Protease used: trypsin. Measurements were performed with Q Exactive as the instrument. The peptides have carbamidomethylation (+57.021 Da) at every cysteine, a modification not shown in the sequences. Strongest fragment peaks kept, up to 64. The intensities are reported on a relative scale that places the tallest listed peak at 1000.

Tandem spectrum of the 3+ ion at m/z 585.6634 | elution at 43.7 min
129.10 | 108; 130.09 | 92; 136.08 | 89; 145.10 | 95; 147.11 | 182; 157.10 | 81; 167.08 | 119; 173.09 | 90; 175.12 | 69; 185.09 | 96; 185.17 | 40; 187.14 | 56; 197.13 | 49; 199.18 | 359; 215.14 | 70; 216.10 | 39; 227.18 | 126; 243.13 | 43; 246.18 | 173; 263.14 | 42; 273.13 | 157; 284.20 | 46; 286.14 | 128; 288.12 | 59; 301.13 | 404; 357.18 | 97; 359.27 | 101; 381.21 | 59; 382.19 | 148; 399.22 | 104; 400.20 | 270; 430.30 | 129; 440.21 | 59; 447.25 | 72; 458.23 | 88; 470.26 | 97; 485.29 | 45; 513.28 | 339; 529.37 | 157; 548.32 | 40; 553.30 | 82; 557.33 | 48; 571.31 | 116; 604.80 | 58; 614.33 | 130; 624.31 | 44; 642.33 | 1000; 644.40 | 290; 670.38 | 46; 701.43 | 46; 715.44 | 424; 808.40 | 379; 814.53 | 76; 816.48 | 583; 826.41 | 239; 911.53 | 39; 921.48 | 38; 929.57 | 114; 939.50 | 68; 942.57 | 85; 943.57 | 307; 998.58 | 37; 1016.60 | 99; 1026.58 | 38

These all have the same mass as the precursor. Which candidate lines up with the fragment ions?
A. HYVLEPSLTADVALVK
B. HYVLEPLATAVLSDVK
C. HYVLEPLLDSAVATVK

HYVLEPSLTADVALVK (A). Looking at matched b and y ions, we get 17 for A, 8 for B and 8 for C.

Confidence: almost certain
Marked peaks: 129.10 -> y1-H2O+, 130.09 -> y1-NH3+, 136.08 -> imm(Y), 145.10 -> int TA-CO, 147.11 -> y1+, 157.10 -> int PS-CO, 167.08 -> int PS-H2O, 173.09 -> int TA, 185.09 -> int PS, 187.14 -> int LT-CO, 197.13 -> int LT-H2O, 215.14 -> int LT, 243.13 -> int LE, 246.18 -> y2+, 263.14 -> int YV, 273.13 -> a2+, 284.20 -> int VAL, 286.14 -> int ADV, 288.12 -> int TAD, 301.13 -> b2+, 357.18 -> int ADVA, 359.27 -> y3+, 382.19 -> b3-H2O+, 399.22 -> int PSLT, 400.20 -> b3+, 430.30 -> y4+, 470.26 -> int PSLTA, 485.29 -> a4+, 513.28 -> b4+, 529.37 -> y5+, 548.32 -> y11-H2O++, 557.33 -> y11++, 604.80 -> b11-H2O++, 614.33 -> a5+, 624.31 -> b5-H2O+, 642.33 -> b5+, 644.40 -> y6+, 715.44 -> y7+, 808.40 -> b7-H2O+, 816.48 -> y8+, 826.41 -> b7+, 921.48 -> b8-H2O+, 929.57 -> y9+, 939.50 -> b8+, 998.58 -> y10-H2O+, 1016.60 -> y10+